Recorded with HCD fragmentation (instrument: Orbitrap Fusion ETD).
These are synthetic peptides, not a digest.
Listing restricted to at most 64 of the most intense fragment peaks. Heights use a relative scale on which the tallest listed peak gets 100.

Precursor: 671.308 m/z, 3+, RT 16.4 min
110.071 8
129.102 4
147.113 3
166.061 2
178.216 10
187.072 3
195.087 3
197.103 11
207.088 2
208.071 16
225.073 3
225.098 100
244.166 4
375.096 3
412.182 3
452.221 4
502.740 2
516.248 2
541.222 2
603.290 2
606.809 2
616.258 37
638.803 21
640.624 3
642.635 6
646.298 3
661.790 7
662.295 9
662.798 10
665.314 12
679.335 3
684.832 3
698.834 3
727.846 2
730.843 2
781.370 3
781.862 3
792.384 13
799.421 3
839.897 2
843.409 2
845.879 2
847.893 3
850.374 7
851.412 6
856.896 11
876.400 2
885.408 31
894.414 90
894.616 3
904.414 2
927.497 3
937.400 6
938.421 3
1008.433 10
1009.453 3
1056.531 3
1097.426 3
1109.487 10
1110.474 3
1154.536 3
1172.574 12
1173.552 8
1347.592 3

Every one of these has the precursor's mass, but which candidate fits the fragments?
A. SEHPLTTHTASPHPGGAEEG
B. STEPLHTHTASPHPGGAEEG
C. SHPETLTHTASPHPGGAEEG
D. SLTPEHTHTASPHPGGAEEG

(C)

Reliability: 0.99
Labelled peaks: {"b2": 225.098, "y18²⁺": 894.414, "y7": 616.258, "b8-H2O": 885.408, "b6": 665.314, "a2": 197.103, "y12": 1109.487, "y11": 1008.433, "immonium H": 110.071, "y9": 850.374, "y10": 937.400, "b8²⁺": 452.221, "internal-PETLTH": 679.335, "y12+i": 1110.474, "y16²⁺": 781.370, "y14": 1347.592, "b13²⁺": 698.834, "y2-H2O": 187.072, "y16²⁺+i": 781.862, "y11+i": 1009.453, "internal-PGGAE": 412.182, "b18²⁺": 904.414, "internal-PGGAEE": 541.222, "y15²⁺": 730.843, "b17²⁺": 839.897, "b9²⁺": 502.740, "y17²⁺": 845.879, "b2-H2O": 207.088}